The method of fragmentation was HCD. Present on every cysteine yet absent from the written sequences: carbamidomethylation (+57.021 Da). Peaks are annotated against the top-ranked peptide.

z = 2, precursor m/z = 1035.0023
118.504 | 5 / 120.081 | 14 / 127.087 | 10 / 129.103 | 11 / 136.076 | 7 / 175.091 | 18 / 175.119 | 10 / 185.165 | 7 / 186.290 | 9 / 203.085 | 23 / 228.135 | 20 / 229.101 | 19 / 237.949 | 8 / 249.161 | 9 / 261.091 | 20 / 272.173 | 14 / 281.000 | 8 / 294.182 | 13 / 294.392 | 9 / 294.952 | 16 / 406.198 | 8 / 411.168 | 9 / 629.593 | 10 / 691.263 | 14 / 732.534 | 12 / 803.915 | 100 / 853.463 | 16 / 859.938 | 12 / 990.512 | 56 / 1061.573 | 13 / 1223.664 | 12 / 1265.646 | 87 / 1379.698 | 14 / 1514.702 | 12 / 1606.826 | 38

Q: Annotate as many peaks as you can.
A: 294.182 = y2+ +FK; 853.463 = y7+; 990.512 = y8+ +H; 1265.646 = y11+ +GFA; 1606.826 = y14+ +PMI; 803.915 = y14++; 203.085 = b2+ +AM; 691.263 = b6+; 1514.702 = b14+; 129.103 = y1-H2O+; 175.091 = a2+; 228.135 = int. IN; 229.101 = int. PM; 261.091 = int. ME; 120.081 = F immonium

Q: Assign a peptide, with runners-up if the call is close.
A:
#1 AMMEPMIGFAHGQINFFK [high, 99%]

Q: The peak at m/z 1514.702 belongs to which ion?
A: m/z 1514.702 is identified as b14+, representing the first 14 residues (AMMEPMIGFAHGQI), charge 1+.

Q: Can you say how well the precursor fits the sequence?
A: The m/z should be 1034.9939 in theory, so the error is +8.1 ppm.

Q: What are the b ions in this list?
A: b2, b6 and b14.